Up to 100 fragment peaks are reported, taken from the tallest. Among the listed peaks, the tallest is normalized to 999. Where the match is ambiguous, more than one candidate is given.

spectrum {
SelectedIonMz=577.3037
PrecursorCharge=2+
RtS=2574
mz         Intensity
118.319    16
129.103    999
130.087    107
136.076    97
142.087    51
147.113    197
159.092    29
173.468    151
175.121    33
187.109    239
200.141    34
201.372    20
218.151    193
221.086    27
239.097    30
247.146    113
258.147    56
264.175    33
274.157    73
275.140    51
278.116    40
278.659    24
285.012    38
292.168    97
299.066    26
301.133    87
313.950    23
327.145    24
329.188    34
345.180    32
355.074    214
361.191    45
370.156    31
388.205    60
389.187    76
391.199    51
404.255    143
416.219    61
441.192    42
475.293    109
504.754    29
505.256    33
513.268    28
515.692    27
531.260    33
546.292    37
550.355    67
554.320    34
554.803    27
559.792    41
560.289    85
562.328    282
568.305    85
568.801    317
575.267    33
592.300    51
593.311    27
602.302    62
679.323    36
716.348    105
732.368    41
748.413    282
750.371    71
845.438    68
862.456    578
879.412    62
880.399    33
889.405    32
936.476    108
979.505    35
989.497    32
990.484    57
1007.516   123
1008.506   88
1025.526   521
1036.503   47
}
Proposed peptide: KYNWSAK(cm)AK
Estimated confidence: 75%
Measured neutral mass: 1152.593 Da
Fragment matches: 129.103 -> y1-18 | 130.087 -> y1-17 | 136.076 -> imm Y | 147.113 -> y1 | 159.092 -> imm W | 200.141 -> y2-18 | 218.151 -> y2 | 258.147 -> internal AK(cm) | 264.175 -> a2 | 274.157 -> b2-18 | 275.140 -> b2-17 | 278.116 -> internal YN | 292.168 -> b2 | 301.133 -> internal NW | 329.188 -> internal AK(cm)A | 345.180 -> internal SAK(cm) | 388.205 -> b3-18 | 389.187 -> b3-17 | 404.255 -> y3 | 416.219 -> internal SAK(cm)A | 475.293 -> y4 | 504.754 -> y8-17^2 | 505.256 -> y8-17^2 iso1 | 513.268 -> y8^2 | 531.260 -> internal WSAK(cm) | 562.328 -> y5 | 568.305 -> p-18^2 | 568.801 -> p-17^2 | 575.267 -> b4-17 | 592.300 -> b4 | 679.323 -> b5 | 732.368 -> b6-18 | 748.413 -> y6 | 750.371 -> b6 | 845.438 -> y7-17 | 862.456 -> y7 | 936.476 -> b7 | 979.505 -> a8 | 989.497 -> b8-18 | 990.484 -> b8-17 | 1007.516 -> b8 | 1008.506 -> y8-17 | 1025.526 -> y8

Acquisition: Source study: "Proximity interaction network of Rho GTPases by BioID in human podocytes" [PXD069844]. Origin (species): Homo sapiens. Sample details: material: immortalized podocytes, streptavidin pulldown; treatment: BioID bait Rac1; genotype: wild type. Proteolysis was carried out with trypsin. Instrument = Orbitrap Fusion.